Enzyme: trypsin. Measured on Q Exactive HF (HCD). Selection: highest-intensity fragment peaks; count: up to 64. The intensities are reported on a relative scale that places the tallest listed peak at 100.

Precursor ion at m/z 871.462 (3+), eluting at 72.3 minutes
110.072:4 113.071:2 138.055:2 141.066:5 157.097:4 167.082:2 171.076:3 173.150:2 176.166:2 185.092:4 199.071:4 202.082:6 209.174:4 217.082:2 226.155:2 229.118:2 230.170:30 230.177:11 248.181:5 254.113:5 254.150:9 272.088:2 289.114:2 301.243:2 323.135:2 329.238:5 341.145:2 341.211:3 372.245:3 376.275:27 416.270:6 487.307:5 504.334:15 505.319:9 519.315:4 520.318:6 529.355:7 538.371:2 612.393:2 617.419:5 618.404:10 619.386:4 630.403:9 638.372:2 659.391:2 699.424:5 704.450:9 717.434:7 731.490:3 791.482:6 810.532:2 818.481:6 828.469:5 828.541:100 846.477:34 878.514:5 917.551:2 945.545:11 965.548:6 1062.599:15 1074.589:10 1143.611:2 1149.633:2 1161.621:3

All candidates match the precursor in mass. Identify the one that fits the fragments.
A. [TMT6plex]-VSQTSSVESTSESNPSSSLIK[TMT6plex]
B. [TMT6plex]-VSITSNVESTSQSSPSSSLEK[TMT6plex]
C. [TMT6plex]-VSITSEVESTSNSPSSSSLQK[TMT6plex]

Candidate C, [TMT6plex]-VSITSEVESTSNSPSSSSLQK[TMT6plex]. Matched ions (b and y): 3 for A, 8 for B and 18 for C.

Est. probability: 0.99
Annotated peaks: {"376.275": "y1+", "504.334": "y2+", "617.419": "y3+", "704.450": "y4+", "791.482": "y5+", "878.514": "y6+", "965.548": "y7+", "1062.599": "y8+", "1149.633": "y9+", "329.238": "b1+", "416.270": "b2+", "529.355": "b3+", "630.403": "b4+", "717.434": "b5+", "846.477": "b6+", "945.545": "b7+", "1074.589": "b8+", "1161.621": "b9+", "487.307": "y2-NH3+", "612.393": "b4-H2O+", "699.424": "b5-H2O+", "828.469": "b6-H2O+", "1143.611": "b9-H2O+", "301.243": "a1+", "818.481": "a6+", "917.551": "a7+", "157.097": "internal-SP-CO", "167.082": "internal-SP-H2O", "185.092": "internal-SP", "199.071": "internal-SE-H2O", "202.082": "internal-SN", "217.082": "internal-SE", "229.118": "internal-EV", "289.114": "internal-SNS", "230.170": "tag ion"}